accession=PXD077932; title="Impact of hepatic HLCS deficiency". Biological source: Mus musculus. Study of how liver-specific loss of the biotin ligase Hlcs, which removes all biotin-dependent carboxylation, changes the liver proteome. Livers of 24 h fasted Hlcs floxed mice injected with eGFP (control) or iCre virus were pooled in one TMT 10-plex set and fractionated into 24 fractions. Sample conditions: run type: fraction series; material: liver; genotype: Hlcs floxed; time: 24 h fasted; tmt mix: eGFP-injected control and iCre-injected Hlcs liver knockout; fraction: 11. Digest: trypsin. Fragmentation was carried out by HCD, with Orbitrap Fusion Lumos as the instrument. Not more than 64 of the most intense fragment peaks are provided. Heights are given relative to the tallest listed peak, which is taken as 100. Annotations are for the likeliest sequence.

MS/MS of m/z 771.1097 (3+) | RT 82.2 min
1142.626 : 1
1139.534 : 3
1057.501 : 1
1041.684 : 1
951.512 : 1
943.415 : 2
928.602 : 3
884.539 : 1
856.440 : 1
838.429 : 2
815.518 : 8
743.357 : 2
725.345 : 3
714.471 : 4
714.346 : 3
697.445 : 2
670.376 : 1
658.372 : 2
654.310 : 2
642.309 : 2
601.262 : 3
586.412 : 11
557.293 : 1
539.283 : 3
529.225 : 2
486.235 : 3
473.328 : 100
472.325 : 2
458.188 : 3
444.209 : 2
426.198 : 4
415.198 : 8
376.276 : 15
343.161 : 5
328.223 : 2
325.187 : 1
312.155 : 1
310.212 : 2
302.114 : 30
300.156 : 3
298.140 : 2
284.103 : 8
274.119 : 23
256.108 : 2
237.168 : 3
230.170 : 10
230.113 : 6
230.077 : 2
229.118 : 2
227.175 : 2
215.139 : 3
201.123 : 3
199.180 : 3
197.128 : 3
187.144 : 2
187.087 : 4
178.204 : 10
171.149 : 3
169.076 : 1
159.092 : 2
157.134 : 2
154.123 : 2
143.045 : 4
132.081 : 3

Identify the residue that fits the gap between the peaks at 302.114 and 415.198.
It works out to 113.084, which fits leucine or isoleucine (L/I) (residue mass 113.084).

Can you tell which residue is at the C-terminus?
K, lysine.

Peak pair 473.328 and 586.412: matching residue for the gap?
Measured gap 113.084 versus residue mass 113.084: a match to leucine or isoleucine (L/I).

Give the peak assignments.
y(1) 376.28, y(2) 473.33, y(2)^2+ 237.17, y(3) 586.41, y(4) 714.47, y(5) 815.52, y(6) 928.60, y(7) 1041.68, b(2) 302.11, b(3) 415.20, b(4) 486.24, b(5) 601.26, b(6) 714.35, b(8) 943.42, y(4)-NH3 697.45, b(2)-H2O 284.10, b(10)-H2O 1139.53, a(2) 274.12, internal-IT-CO 187.14, internal-IT-H2O 197.13, internal-IL-CO 199.18, internal-DI-CO 201.12, internal-IT 215.14, internal-IL 227.18, internal-DI 229.12, internal-ND 230.08, internal-TQ 230.11, internal-LAD 300.16, internal-ITI-H2O 310.21, internal-ITI 328.22, internal-DIN 343.16, internal-NDIT 444.21, internal-DIND 458.19, Imm-W 159.09, tag ion 230.17

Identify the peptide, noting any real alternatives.
DWLADINDITILLTQIPK(tmt) (0.99)

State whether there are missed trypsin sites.
No site was missed.

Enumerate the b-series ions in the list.
b2, b3, b4, b5, b6 and b8.

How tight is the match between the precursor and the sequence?
The calculated m/z comes out at 771.1085, for an error of +1.5 ppm.

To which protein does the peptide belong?
Lysosomal acid lipase/cholesteryl ester hydrolase (Lipa, Q9Z0M5), residues 343 to 360.